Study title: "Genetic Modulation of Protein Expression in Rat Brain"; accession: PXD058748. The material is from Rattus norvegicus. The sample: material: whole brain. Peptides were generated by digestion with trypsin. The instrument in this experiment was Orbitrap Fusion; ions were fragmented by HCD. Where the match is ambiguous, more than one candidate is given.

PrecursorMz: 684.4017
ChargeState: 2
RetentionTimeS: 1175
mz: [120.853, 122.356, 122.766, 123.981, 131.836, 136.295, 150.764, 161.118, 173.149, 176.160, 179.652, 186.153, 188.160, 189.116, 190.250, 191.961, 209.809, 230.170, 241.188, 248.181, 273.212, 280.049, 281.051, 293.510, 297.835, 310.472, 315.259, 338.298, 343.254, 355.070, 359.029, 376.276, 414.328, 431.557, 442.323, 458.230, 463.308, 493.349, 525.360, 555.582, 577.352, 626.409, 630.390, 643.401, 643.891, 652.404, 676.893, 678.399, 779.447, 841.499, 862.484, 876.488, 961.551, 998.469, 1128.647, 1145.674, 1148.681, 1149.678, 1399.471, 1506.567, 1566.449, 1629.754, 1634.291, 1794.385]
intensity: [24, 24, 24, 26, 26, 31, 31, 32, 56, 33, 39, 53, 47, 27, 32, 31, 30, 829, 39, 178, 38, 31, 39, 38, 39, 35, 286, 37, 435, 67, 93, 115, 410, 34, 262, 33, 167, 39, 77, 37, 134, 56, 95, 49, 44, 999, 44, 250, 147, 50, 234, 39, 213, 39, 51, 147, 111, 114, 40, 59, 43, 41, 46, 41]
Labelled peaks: 376.28 is y1 +K(+229.16), 463.31 is y2 +S, 577.35 is y3 +N, 678.40 is y4 +T, 779.45 is y5 +T, 343.25 is b1 +(+229.16)-L, 442.32 is b2 +V, 862.48 is y6-CH4SO, 961.55 is y7-CH4SO, 525.36 is b3-CH4SO, 626.41 is b4-CH4SO, 841.50 is b6-CH4SO, 315.26 is a1, 414.33 is a2, 652.40 is parent-CH4SO 2+, 230.17 is tag ion
Interpretation: (+229.16)-LVM(+15.99)TTNSK(+229.16)
Probability: 99%
Mods: a TMT 6/10/11-plex tag on the N-terminus, oxidation on M3 and a TMT 6/10/11-plex tag on K8 | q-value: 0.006 | Protein's organism: Rattus norvegicus